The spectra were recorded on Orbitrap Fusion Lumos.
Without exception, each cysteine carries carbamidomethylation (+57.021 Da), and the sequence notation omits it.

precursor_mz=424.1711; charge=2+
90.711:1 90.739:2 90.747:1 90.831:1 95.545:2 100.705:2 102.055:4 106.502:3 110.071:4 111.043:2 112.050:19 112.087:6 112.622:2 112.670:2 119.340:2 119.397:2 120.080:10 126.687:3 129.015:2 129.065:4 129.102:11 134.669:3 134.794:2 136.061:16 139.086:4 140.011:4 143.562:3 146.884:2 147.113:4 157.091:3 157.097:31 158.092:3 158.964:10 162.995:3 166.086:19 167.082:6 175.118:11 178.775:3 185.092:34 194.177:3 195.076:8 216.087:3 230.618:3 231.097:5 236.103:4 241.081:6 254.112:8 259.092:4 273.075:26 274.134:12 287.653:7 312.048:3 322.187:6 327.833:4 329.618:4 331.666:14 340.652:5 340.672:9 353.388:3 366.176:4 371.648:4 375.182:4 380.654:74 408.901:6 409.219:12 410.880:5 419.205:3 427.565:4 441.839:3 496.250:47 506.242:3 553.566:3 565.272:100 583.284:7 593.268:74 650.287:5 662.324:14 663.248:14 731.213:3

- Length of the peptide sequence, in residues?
  7 residues.

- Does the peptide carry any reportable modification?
  Affirmative: phosphorylation on S3.

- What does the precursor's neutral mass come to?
  Take the m/z, subtract 1.00728, multiply what remains by 2, and you get 846.328 Da.

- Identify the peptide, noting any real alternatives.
  SPS[Phospho]SSFR 98%

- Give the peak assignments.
  - R-NH3 immonium, 112.087
- F immonium, 120.080
- a2, 157.097
- y1-NH3, 158.092
- b2-H2O, 167.082
- y1, 175.118
- b2, 185.092
- b3-H3PO4, 254.112
- y2, 322.187
- y6-H3PO4^2, 331.666
- y6-H2O^2, 371.648
- p-H3PO4^2, 375.182
- y6^2, 380.654
- y3, 409.219
- y4, 496.250
- y5-H3PO4, 565.272
- y6-H3PO4, 662.324
- y5, 663.248

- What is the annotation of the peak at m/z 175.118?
  It is y1 at m/z 175.118: the last residue (R), charge 1+.